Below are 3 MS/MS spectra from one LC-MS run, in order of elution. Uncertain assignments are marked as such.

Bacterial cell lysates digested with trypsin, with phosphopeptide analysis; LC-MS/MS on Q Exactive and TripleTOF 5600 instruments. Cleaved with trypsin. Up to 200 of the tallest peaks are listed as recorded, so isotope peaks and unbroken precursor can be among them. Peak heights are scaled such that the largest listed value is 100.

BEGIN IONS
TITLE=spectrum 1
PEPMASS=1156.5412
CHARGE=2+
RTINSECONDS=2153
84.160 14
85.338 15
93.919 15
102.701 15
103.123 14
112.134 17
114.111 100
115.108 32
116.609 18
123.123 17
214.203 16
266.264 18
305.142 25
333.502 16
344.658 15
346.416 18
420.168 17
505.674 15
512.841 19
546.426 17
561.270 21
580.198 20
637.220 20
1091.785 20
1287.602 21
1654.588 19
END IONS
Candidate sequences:
#1 [iTRAQ4plex]-C[Carbamidomethyl]DC[Carbamidomethyl]GFQLEAALTQIAEEGR, probability 0.90
PTMs: an iTRAQ 4-plex tag on the N-terminus, carbamidomethylation on C1 and carbamidomethylation on C3
Molecular formula: C93[13C]3H154N27[15N]O34S2
Observed mass: 2311.068 Da
Residues whose order the peaks leave open: F5-I14, A15-R19
Fragment ions: 114.111 reporter, 115.108 reporter, 305.142 b1, 420.168 b2, 561.270 y5, 580.198 b3, 637.220 b4

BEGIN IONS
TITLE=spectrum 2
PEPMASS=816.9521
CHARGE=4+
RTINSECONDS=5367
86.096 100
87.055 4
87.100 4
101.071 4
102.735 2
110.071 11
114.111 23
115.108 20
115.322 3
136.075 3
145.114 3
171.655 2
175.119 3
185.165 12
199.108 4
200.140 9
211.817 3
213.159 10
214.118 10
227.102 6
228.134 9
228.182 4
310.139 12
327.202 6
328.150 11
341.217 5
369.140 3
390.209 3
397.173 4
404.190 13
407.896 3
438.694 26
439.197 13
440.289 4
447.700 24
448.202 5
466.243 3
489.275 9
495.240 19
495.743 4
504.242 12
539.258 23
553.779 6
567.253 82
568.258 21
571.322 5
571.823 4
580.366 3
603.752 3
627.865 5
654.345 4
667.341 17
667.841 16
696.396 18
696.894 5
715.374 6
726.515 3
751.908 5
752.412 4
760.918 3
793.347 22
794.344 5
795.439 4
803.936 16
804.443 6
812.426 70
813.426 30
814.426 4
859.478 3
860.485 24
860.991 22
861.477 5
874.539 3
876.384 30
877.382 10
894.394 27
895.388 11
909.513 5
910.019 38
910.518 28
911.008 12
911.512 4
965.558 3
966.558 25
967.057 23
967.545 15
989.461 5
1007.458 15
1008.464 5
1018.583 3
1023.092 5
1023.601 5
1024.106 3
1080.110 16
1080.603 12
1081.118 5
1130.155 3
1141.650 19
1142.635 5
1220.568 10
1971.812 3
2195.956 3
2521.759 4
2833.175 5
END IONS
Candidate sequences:
#1 [iTRAQ4plex]-DSGYPETLVNLIVLSQHLGK[iTRAQ4plex]PPEVTNR, probability 0.99
PTMs: an iTRAQ 4-plex tag on the N-terminus and an iTRAQ 4-plex tag on K20
Molecular formula: C140[13C]6H238N38[15N]2O44
Observed mass: 3263.779 Da
Residues whose order the peaks leave open: D1-G3, P5-E6, L8-V9, S15-Q16, G19-K20, P22-E23, T25-N26
Fragment ions: 86.096 imm. L/I, 87.055 imm. N, 87.100 imm. L/I isotope, 101.071 imm. Q, 110.071 imm. H, 114.111 reporter, 115.108 reporter, 136.075 imm. Y, 175.119 y1, 185.165 int. LV-CO, 199.108 int. PE-CO, 200.140 int. NL-CO, 213.159 int. LV, 214.118 int. VN, 227.102 int. PE, 228.134 int. NL, 310.139 int. PET-H2O, 327.202 int. LVN, 328.150 int. PET, 341.217 int. NLI, 390.209 y3, 404.190 b3, 440.289 int. LVNL, 466.243 int. LSQH, 489.275 y4, 539.258 a4, 567.253 b4, 568.258 b4 isotope, 571.322 y9^2, 571.823 y9^2 isotope, 580.366 int. HLGK[iTRAQ4plex], 627.865 y10^2, 654.345 int. PETLVN, 696.396 y11^2, 696.894 y11^2 isotope, 715.374 y6, 751.908 y12-NH3^2, 752.412 y12-NH3^2 isotope, 793.347 b6, 794.344 b6 isotope, 795.439 y13-NH3^2, 803.936 y13^2, 804.443 y13^2 isotope, 812.426 y7, 813.426 y7 isotope, 814.426 y7 2nd isotope, 860.485 y14^2, 860.991 y14^2 isotope, 876.384 b7-H2O, 877.382 b7-H2O isotope, 894.394 b7, 910.019 y15^2, 910.518 y15^2 isotope, 966.558 y16^2, 967.057 y16^2 isotope, 989.461 b8-H2O, 1023.092 y17^2, 1023.601 y17^2 isotope, 1024.106 y17^2 2nd isotope, 1080.110 y18^2, 1080.603 y18^2 isotope, 1141.650 y9, 1220.568 b10

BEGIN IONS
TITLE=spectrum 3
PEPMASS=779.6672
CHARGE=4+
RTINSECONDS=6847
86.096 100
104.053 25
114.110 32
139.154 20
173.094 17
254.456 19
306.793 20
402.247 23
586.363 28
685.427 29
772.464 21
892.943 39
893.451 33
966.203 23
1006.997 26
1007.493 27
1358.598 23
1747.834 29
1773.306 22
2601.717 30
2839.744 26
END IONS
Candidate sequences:
#1 [iTRAQ4plex]-QSPEHNLTHPELSVAVEMLSSVALINR, probability 0.60
Observed mass: 3114.640 Da
Fragment ions: 86.096 imm. L/I, 104.053 imm. M, 114.110 reporter, 402.247 y3, 586.363 y5, 685.427 y6, 772.464 y7, 892.943 b15^2, 893.451 b15^2 isotope, 1006.997 b17^2, 1007.493 b17^2 isotope